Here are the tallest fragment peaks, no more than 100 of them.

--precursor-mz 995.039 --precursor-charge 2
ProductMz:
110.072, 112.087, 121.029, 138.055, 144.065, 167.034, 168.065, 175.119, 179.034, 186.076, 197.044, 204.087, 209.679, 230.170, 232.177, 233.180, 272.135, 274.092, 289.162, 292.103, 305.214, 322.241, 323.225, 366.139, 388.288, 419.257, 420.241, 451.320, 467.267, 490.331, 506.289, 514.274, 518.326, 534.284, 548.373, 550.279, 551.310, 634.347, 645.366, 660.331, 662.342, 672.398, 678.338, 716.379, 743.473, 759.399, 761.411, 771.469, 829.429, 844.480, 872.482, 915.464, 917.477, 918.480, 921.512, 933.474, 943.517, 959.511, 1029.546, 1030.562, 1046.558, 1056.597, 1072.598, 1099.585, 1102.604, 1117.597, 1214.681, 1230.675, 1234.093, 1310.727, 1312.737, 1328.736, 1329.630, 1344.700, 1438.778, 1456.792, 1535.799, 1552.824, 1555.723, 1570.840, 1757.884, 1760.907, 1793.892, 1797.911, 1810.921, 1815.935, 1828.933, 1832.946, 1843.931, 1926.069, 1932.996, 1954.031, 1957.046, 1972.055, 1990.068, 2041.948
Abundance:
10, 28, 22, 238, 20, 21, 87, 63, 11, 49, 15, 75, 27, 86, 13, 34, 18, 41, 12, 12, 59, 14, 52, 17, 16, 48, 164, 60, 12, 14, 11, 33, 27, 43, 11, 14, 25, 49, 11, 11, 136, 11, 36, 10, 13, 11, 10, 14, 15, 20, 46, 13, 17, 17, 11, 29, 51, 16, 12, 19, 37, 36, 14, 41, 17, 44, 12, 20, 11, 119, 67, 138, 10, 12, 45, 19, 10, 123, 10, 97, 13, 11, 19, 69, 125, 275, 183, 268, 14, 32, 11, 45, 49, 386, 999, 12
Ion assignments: none made
Best candidate: no reliable match

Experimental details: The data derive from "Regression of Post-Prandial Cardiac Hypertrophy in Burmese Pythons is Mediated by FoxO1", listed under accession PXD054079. organism=Python bivittatus. Experimental condition: material: heart ventricle tissue; mixed: pooled feeding timepoints (TMT multiplex). The proteins had been digested by trypsin. Note that the instrument was Q Exactive HF-X. Charge deconvolution was applied to those fragments whose charge was readable.